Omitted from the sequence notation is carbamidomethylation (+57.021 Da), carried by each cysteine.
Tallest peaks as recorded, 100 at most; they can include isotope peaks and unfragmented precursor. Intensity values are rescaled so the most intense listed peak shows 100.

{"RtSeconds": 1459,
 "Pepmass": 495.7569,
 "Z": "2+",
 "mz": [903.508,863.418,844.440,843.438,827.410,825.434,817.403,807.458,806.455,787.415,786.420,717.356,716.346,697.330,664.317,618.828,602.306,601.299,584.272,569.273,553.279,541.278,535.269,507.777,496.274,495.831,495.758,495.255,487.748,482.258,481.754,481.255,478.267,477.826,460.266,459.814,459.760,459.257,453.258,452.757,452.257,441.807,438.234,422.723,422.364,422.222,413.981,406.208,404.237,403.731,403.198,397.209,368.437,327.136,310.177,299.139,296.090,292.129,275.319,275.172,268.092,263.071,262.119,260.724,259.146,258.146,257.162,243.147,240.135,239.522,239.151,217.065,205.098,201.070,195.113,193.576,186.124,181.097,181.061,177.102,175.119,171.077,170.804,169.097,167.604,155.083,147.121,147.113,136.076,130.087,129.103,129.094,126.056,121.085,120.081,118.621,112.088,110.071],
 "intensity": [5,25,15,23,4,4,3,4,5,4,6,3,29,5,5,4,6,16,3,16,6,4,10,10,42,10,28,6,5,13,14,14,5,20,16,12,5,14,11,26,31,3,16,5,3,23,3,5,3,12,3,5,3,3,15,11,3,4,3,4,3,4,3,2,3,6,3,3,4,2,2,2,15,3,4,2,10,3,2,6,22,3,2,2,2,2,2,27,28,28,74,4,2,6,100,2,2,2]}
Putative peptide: FGGKYYQK (very strong, 99%)
Mods: none
Formula: C48H67N11O12
Calculated monoisotopic mass: 989.4971 Da
Precursor error: +2.2 ppm
Share of listed intensity explained: 52%
Protein: Interferon-induced protein with tetratricopeptide repeats 5 (IFIT5, Q13325)
Neutral mass: 989.499 Da
Peak identities: [(120.081, "immonium F"), (129.103, "y(1)-H2O"), (716.346, "b(6)"), (136.076, "immonium Y"), (495.758, "parent 2+"), (130.087, "y(1)-NH3"), (147.113, "y(1)"), (422.222, "y(7) 2+"), (843.438, "y(7)"), (438.234, "y(3)"), (601.299, "y(4)"), (205.098, "b(2)"), (844.440, "y(7) isotope"), (299.139, "internal-YY-CO"), (535.269, "b(5)-H2O"), (186.124, "internal-GK"), (786.420, "y(6)"), (177.102, "a(2)"), (258.146, "y(2)-NH3"), (553.279, "b(5)"), (602.306, "y(4) isotope"), (121.085, "immonium F isotope"), (422.723, "y(7) 2+ isotope"), (406.208, "internal-GGKY"), (292.129, "internal-YQ"), (275.172, "y(2)"), (584.272, "y(4)-NH3"), (257.162, "y(2)-H2O"), (717.356, "b(6) isotope"), (243.147, "internal-GGK"), (327.136, "internal-YY"), (262.119, "b(3)")]

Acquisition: The sample originates from Homo sapiens. Protein digestion was performed with trypsin. How were the ions fragmented? By HCD.